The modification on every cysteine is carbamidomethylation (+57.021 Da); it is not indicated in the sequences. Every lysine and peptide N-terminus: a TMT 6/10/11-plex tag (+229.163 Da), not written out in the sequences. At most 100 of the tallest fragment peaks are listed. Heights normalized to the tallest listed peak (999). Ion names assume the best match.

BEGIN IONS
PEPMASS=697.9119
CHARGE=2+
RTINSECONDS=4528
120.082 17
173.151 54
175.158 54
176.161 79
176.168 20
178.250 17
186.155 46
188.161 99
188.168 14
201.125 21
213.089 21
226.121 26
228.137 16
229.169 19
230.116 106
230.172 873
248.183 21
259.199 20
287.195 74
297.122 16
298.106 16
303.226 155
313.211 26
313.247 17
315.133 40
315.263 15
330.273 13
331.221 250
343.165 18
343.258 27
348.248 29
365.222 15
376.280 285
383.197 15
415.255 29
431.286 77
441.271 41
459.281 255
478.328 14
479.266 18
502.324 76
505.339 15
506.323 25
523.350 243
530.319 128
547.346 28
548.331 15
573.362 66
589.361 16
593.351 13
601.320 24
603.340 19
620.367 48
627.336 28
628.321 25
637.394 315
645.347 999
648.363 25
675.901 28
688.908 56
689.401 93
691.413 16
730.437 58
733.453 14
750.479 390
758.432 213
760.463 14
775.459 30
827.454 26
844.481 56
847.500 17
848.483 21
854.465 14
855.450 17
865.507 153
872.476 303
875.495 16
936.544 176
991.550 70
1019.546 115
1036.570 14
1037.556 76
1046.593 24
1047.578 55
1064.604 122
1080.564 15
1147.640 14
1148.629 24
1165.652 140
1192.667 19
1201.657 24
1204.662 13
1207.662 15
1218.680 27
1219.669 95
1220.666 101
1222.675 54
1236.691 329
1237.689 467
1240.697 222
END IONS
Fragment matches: 376.28 y1; 523.35 y2; 637.39 y3; 750.48 y4; 865.51 y5; 936.54 y6; 1064.60 y7; 331.22 b1; 459.28 b2; 530.32 b3; 645.35 b4; 758.43 b5; 872.48 b6; 1019.55 b7; 505.34 y2-H2O; 506.32 y2-NH3; 620.37 y3-NH3; 733.45 y4-NH3; 847.50 y5-H2O; 848.48 y5-NH3; 1046.59 y7-H2O; 1047.58 y7-NH3; 441.27 b2-H2O; 627.34 b4-H2O; 628.32 b4-NH3; 854.47 b6-H2O; 855.45 b6-NH3; 303.23 a1; 431.29 a2; 502.32 a3; 730.44 a5; 844.48 a6; 991.55 a7; 688.91 p-H2O^2; 689.40 p-NH3^2; 228.14 internal-IN; 315.13 internal-QAD; 343.17 internal-DIN; 120.08 immonium F; 230.17 cleaved tag
Assignment: TQADINFK [near certain, 99%]
PTMs: only the fixed ones
Molecular formula: C57[13C]8H105N13[15N]2O18
Calculated monoisotopic mass: 1393.7971 Da
Backbone bonds with an ion: 7 of 7
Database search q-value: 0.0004
Source protein: Outer membrane efflux protein (Dhaf_4480, B8FWI3)
Position in protein: 340-347

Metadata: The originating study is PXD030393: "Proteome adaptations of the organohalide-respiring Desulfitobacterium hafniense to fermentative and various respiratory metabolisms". The material is from Desulfitobacterium hafniense DCB-2. Experimental condition: strain: DCB-2; material: cells; extract: OFF-Gel peptide fraction; fraction: 06. Peptides were generated by digestion with trypsin. The measurements used Orbitrap Fusion Lumos as the mass spectrometer and HCD for fragmentation.